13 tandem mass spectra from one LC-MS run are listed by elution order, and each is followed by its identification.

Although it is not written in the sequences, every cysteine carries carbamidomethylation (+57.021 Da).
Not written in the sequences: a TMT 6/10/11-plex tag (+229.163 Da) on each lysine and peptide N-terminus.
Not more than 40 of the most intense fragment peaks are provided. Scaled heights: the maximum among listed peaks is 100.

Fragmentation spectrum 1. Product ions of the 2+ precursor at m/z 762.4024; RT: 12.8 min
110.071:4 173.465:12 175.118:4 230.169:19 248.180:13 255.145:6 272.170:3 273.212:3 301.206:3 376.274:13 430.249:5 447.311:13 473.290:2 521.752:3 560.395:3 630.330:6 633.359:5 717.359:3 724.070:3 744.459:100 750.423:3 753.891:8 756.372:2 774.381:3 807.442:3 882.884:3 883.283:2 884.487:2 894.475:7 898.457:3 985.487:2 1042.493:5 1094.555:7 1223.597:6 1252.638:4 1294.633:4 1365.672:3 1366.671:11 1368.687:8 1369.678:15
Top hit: AEAESGPNGPLPR (confident, 99%)
Mass error: -2.6 ppm | Backbone bonds with an ion: 8 of 12 | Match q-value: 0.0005 | Protein's organism: Chaetomium thermophilum | Measured neutral mass: 1522.790 Da
Annotated peaks: intact tag = 230.17 | p-NH3++ = 753.89 | y11 = 1094.56 | y9 = 894.48 | y12 = 1223.60 | b4 = 630.33 | y2-NH3 = 255.15 | b9 = 1042.49 | b2 = 430.25 | b11 = 1252.64 | y1 = 175.12 | b6 = 774.38 | b1 = 301.21 | a1 = 273.21 | y2 = 272.17 | y8 = 807.44 | b5 = 717.36 | y7 = 750.42 | a3 = 473.29 | b6-H2O = 756.37

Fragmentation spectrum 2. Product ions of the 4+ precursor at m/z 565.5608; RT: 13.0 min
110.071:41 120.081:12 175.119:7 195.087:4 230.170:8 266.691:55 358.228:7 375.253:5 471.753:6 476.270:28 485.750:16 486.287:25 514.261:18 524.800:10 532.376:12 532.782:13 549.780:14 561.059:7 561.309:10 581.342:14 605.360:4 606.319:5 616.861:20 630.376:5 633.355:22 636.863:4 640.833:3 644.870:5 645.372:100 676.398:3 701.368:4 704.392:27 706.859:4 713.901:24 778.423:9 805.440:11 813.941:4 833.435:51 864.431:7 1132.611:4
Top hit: QQFAEHGALSNTVDKR (confident, 99%)
Mass error: -1.4 ppm | Backbone bonds with an ion: 12 of 15 | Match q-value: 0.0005 | Protein's organism: Chaetomium thermophilum | Measured neutral mass: 2258.214 Da
Annotated peaks: y10++ = 645.37 | y2++ = 266.69 | b5 = 833.44 | imm H = 110.07 | y11+++ = 476.27 | b4 = 704.39 | b2 = 486.29 | y11++ = 713.90 | b3 = 633.36 | y9++ = 616.86 | b7++ = 514.26 | b6++ = 485.75 | b8++ = 549.78 | y8++ = 581.34 | imm F = 120.08 | y2 = 532.38 | a5 = 805.44 | p-NH3++++ = 561.31 | y7++ = 524.80 | y12++ = 778.42 | intact tag = 230.17 | p-H2O++++ = 561.06 | b1 = 358.23 | y1 = 175.12 | b14++ = 864.43 | y3-NH3 = 630.38 | b9++ = 606.32 | y13++ = 813.94 | int HG = 195.09 | a3 = 605.36 | b11++ = 706.86 | y10-NH3++ = 636.86 | b10-H2O++ = 640.83 | a4 = 676.40

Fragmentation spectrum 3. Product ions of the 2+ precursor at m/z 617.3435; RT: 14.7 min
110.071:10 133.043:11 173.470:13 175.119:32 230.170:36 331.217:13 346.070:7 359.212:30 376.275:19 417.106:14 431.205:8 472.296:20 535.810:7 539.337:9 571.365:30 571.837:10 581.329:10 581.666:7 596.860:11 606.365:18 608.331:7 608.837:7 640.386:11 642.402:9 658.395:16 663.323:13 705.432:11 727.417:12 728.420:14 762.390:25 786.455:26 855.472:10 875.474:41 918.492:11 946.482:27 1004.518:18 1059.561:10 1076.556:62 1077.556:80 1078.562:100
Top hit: EIVSQCIR (confident, 99%)
Mass error: -2.1 ppm | Backbone bonds with an ion: 7 of 7 | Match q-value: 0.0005 | Protein's organism: Chaetomium thermophilum | Measured neutral mass: 1232.672 Da
Annotated peaks: y7 = 875.47 | intact tag = 230.17 | y1 = 175.12 | b3 = 571.37 | b1 = 359.21 | b6 = 946.48 | b5 = 786.46 | y6 = 762.39 | b2 = 472.30 | b4 = 658.40 | y5 = 663.32 | a1 = 331.22 | a6 = 918.49 | b4-H2O = 640.39 | imm C(cam) = 133.04 | b7 = 1059.56 | y3-NH3 = 431.21

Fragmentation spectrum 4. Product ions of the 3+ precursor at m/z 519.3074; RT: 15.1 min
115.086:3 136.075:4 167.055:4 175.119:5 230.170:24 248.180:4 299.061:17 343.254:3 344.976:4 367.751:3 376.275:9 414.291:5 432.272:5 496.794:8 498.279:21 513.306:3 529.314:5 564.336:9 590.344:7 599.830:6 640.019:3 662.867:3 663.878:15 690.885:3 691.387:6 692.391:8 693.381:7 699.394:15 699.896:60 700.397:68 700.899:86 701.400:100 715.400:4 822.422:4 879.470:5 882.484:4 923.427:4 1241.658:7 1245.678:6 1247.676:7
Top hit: FKEEGMK (probable, 90%)
Mass error: -2.9 ppm | Backbone bonds with an ion: 5 of 6 | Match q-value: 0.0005 | Protein's organism: Chaetomium thermophilum | Measured neutral mass: 1554.900 Da
Annotated peaks: intact tag = 230.17 | y1 = 376.28 | y3 = 564.34 | b4++ = 496.79 | y4 = 693.38 | y6++ = 590.34 | b3++ = 432.27 | y5 = 822.42 | p-H2O+++ = 513.31 | b2++ = 367.75

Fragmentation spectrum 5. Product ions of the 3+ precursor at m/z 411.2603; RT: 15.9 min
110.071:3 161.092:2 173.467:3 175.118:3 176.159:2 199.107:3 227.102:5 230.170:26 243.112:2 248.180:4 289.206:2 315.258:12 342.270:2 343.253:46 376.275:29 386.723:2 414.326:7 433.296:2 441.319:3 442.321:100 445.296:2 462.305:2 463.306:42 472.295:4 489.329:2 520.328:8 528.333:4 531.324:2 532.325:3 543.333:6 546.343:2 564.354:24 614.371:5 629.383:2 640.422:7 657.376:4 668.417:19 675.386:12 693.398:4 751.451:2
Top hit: IVPETSK (confident, 99%)
Mass error: +0.1 ppm | Backbone bonds with an ion: 6 of 6 | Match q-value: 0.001 | Protein's organism: Chaetomium thermophilum | Measured neutral mass: 1230.759 Da
Annotated peaks: b2 = 442.32 | b1 = 343.25 | y2 = 463.31 | y1 = 376.28 | intact tag = 230.17 | y3 = 564.35 | b4 = 668.42 | a1 = 315.26 | y4-H2O = 675.39 | a4 = 640.42 | a2 = 414.33 | int PE = 227.10 | y4 = 693.40 | int PE-CO = 199.11 | y2-H2O = 445.30 | y5-H2O++ = 386.72 | y3-H2O = 546.34 | b5-H2O = 751.45

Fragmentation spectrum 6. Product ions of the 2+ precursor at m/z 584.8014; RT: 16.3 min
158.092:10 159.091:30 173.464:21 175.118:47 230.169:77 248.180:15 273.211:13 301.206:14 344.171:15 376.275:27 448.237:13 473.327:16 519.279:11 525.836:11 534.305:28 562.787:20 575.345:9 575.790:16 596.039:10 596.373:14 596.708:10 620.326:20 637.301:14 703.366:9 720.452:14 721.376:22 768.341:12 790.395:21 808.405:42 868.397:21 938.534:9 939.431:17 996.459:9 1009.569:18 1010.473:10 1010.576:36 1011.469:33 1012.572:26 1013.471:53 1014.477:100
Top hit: ASMTTSWR (confident, 99%)
Mass error: -2.3 ppm | Backbone bonds with an ion: 6 of 7 | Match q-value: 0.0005 | Protein's organism: Chaetomium thermophilum | Measured neutral mass: 1167.588 Da
Annotated peaks: intact tag = 230.17 | y1 = 175.12 | b6 = 808.41 | imm W = 159.09 | b5 = 721.38 | b6-H2O = 790.40 | y7 = 868.40 | b4 = 620.33 | p-H2O++ = 575.79 | y2-NH3 = 344.17 | b1 = 301.21 | a1 = 273.21 | b3 = 519.28 | y1-NH3 = 158.09 | b5-H2O = 703.37

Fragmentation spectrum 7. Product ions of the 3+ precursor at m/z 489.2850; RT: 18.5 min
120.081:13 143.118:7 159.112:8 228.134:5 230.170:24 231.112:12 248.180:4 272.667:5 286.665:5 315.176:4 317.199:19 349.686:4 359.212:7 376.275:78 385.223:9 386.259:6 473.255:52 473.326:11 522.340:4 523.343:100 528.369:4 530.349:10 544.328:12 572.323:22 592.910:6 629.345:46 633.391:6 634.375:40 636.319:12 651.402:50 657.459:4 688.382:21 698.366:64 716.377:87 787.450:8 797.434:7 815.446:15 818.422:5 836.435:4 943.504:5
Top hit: ENVGSVQFK (confident, 99%)
Mass error: -0.7 ppm | Backbone bonds with an ion: 8 of 8 | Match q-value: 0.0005 | Protein's organism: Chaetomium thermophilum | Measured neutral mass: 1464.833 Da
Annotated peaks: y2 = 523.34 | b5 = 716.38 | y1 = 376.28 | b5-H2O = 698.37 | b2 = 473.26 | y3 = 651.40 | b4 = 629.35 | y3-NH3 = 634.38 | intact tag = 230.17 | b3 = 572.32 | a5 = 688.38 | b6 = 815.45 | imm F = 120.08 | a3 = 544.33 | a6 = 787.45 | b1 = 359.21 | b6-H2O = 797.43 | y3-H2O = 633.39 | b7 = 943.50 | int VQ = 228.13

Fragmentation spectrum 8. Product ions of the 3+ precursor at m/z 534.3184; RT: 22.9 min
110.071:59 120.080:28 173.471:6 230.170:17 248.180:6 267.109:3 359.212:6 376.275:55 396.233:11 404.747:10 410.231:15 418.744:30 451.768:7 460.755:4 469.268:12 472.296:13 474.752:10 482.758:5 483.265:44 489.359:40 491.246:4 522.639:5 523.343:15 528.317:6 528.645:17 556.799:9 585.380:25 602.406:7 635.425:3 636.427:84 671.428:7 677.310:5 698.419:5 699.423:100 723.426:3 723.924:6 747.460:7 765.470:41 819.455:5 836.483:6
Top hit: ELLNHEFLK (confident, 99%)
Mass error: -3.5 ppm | Backbone bonds with an ion: 8 of 8 | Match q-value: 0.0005 | Protein's organism: Chaetomium thermophilum | Measured neutral mass: 1599.933 Da
Annotated peaks: b4 = 699.42 | y3 = 636.43 | imm H = 110.07 | y1 = 376.28 | b6++ = 483.27 | y4 = 765.47 | y2 = 489.36 | b5++ = 418.74 | imm F = 120.08 | b3 = 585.38 | p-NH3+++ = 528.65 | intact tag = 230.17 | b5-NH3++ = 410.23 | b2 = 472.30 | b6-NH3++ = 474.75 | b7++ = 556.80 | a4 = 671.43 | y5++ = 451.77 | y4-H2O = 747.46 | b1 = 359.21 | p-H2O+++ = 528.32 | b5 = 836.48 | b5-NH3 = 819.46 | int HE = 267.11

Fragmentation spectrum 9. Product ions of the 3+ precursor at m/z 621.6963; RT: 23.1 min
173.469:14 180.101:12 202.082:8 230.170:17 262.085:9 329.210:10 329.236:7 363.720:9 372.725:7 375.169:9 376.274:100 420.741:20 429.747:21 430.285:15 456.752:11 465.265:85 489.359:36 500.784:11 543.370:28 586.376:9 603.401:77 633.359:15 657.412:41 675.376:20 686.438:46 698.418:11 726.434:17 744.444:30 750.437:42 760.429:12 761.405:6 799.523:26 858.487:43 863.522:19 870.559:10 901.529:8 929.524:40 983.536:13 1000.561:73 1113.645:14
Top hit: VTLNSNAALM(ox)NIK (confident, 99%)
Mass error: -1.6 ppm | Backbone bonds with an ion: 12 of 12 | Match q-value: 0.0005 | Protein's organism: Chaetomium thermophilum | Measured neutral mass: 1862.067 Da
Annotated peaks: y1 = 376.27 | y3 = 603.40 | b8 = 1000.56 | y4-CH4SO = 686.44 | b6 = 858.49 | y4 = 750.44 | b4 = 657.41 | b7 = 929.52 | y2 = 489.36 | b5 = 744.44 | b3 = 543.37 | y5-CH4SO = 799.52 | y5 = 863.52 | intact tag = 230.17 | b5-H2O = 726.43 | b2 = 430.29 | b9 = 1113.65 | b8-NH3 = 983.54 | y6-CH4SO = 870.56 | int LM(ox)N = 375.17 | y3-NH3 = 586.38 | int M(ox)N = 262.09 | a7 = 901.53 | int NS = 202.08 | b1 = 329.24

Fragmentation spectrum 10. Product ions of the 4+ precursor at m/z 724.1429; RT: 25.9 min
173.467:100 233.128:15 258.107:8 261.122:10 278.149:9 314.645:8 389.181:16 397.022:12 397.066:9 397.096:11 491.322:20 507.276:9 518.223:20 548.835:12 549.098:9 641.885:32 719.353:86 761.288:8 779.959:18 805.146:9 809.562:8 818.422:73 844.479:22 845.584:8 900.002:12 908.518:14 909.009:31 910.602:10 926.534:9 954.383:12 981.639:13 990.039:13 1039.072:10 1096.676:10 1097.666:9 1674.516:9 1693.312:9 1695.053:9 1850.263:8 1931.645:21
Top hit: YGGPDVPYQELYSVDAPAKPIR (confident, 99%)
Mass error: -0.1 ppm | Backbone bonds with an ion: 10 of 21 | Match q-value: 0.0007 | Protein's organism: Chaetomium thermophilum | Measured neutral mass: 2892.542 Da
Annotated peaks: b5 = 719.35 | b6 = 818.42 | y10++ = 641.89 | y13++ = 844.48 | y7++ = 491.32 | int PYQE = 518.22 | y12++ = 779.96 | int PYQ = 389.18 | int PY-CO = 233.13 | y15++ = 990.04 | y7 = 981.64 | y8++ = 548.84 | y14-NH3++ = 900.00 | int PY = 261.12 | y6 = 910.60 | b3 = 507.28 | int QE = 258.11

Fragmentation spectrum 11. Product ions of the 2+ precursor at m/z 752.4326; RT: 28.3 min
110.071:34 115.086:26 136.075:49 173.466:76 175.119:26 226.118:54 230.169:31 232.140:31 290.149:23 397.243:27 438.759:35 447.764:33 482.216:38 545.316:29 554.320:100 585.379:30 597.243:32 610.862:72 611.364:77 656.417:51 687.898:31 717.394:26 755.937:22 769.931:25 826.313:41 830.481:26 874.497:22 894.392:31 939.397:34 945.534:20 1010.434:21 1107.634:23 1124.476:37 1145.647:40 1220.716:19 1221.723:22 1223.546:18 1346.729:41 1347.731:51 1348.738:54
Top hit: ESIASIISIEGR (probable, 90%)
Mass error: -0.0 ppm | Backbone bonds with an ion: 7 of 11 | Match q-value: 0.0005 | Protein's organism: Chaetomium thermophilum | Measured neutral mass: 1502.851 Da
Annotated peaks: y11 = 1145.65 | intact tag = 230.17 | y2 = 232.14 | b6 = 830.48 | b5 = 717.39 | y1 = 175.12 | y8 = 874.50 | y9 = 945.53

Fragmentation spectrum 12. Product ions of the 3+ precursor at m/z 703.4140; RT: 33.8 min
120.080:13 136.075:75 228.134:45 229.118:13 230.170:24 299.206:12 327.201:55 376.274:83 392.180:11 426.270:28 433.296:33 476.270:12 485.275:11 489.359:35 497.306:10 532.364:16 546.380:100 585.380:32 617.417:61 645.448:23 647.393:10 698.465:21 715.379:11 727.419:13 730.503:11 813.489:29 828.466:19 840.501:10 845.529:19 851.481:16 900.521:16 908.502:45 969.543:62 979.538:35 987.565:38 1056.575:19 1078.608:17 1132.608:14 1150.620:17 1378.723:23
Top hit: EIILDSSYLDLAGIK (confident, 99%)
Mass error: +0.9 ppm | Backbone bonds with an ion: 12 of 14 | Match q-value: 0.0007 | Protein's organism: Chaetomium thermophilum | Measured neutral mass: 2107.220 Da
Annotated peaks: y3 = 546.38 | y1 = 376.27 | imm Y = 136.08 | b7-H2O = 969.54 | y4 = 617.42 | b7 = 987.57 | y2 = 489.36 | b3 = 585.38 | b5 = 813.49 | intact tag = 230.17 | b10 = 1378.72 | b4 = 698.47 | y6 = 845.53 | b8 = 1150.62 | b6 = 900.52 | b8-H2O = 1132.61 | int LD = 229.12 | int YLD = 392.18 | y5 = 730.50

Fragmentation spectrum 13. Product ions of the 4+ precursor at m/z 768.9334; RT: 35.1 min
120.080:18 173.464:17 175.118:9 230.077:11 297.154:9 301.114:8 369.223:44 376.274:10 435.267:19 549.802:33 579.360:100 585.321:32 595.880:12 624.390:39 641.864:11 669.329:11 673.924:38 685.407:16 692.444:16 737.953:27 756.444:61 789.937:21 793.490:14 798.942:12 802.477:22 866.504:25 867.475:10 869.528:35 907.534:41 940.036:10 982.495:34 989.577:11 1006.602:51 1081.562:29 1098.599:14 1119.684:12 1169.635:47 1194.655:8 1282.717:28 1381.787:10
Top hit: KVVEYLGVQEQFLVDVVEEHVR (confident, 99%)
Mass error: -0.5 ppm | Backbone bonds with an ion: 11 of 21 | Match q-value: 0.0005 | Protein's organism: Chaetomium thermophilum | Measured neutral mass: 3071.704 Da
Annotated peaks: b7++ = 624.39 | b8++ = 673.92 | y8 = 982.50 | y9 = 1081.56 | b9++ = 737.95 | b11++ = 866.50 | b10++ = 802.48 | imm F = 120.08 | b6++ = 595.88 | y5 = 669.33 | b12++ = 940.04 | y1 = 175.12 | y10 = 1194.66

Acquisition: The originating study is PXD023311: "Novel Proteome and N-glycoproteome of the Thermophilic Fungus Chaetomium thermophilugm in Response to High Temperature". Organism: Thermochaetoides thermophila. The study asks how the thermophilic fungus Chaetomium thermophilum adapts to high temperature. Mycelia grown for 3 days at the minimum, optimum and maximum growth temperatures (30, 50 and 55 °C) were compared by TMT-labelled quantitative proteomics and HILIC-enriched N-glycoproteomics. Sample conditions: strain: CGMCC 3.17990; material: mycelium; medium: CCM medium; time: 3 days growth; temperature: 30, 50 and 55 °C mixed in one TMT set; fraction: 5. For digestion, trypsin was used. Tandem mass spectra were obtained on Q Exactive Plus by means of HCD fragmentation.